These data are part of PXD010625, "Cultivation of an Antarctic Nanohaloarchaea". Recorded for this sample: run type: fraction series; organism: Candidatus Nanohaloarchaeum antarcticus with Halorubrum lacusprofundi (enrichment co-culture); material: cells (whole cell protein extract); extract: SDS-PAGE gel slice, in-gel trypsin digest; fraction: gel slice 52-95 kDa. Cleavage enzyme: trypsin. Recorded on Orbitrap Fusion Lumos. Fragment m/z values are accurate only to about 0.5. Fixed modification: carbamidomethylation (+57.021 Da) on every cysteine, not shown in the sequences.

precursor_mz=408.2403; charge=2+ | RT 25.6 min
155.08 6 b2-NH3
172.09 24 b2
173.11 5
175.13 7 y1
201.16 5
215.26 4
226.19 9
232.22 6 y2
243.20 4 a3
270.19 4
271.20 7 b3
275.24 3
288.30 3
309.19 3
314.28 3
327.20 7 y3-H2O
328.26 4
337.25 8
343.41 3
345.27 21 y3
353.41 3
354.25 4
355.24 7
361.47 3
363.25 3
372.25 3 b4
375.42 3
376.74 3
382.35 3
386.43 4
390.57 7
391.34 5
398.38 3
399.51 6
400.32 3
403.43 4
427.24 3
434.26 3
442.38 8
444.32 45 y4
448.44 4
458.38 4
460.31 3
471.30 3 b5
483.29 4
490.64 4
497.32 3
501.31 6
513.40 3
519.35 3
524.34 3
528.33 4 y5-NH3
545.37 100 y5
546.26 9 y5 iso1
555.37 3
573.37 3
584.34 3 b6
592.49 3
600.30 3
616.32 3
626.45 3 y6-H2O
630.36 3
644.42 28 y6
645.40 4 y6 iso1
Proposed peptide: GNVTVLGR
Certainty: 99%
Not ruled out: none
PTMs: none; Theoretical neutral mass: 814.4661 Da; Error: -0.1 ppm; Explained intensity: 60%; Backbone bonds with an ion: 6 of 7; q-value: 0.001